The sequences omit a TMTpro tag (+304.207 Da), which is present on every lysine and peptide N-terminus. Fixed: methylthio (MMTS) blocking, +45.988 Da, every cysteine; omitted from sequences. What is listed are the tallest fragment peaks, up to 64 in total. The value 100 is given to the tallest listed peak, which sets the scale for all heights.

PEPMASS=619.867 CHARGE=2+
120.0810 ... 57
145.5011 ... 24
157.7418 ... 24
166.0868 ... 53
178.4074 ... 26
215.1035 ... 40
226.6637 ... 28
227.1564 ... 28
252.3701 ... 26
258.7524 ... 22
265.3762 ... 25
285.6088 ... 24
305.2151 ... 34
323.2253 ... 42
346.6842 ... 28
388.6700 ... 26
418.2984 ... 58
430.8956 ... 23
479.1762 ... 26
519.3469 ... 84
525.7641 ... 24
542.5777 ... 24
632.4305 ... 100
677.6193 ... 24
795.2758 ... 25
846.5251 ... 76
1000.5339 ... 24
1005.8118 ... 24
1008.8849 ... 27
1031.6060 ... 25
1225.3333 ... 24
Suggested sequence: LTIVDAVGF
Certainty: 98%
Next best: none
PTMs: only the fixed ones
Chemical formula: C52[13C]7H96N10[15N]2O16
Bond coverage: 5 of 8
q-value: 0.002
Source protein: Septin-8 (SEPTIN8, Q92599)
Observed mass: 1237.719 Da
Termini: one end was not made by the enzyme
Peak assignments:
120.0810  imm(F)
166.0868  y1+
305.2151  cleaved tag
418.2984  b1+
519.3469  b2+
632.4305  b3+
846.5251  b5+

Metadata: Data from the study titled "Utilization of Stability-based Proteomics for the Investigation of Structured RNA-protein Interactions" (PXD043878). Biological source: Homo sapiens. Conditions of this sample: strain: LNCaP; material: nuclear lysate. The digestion used trypsin. Precursors were fragmented using HCD; instrument: Orbitrap Exploris 480.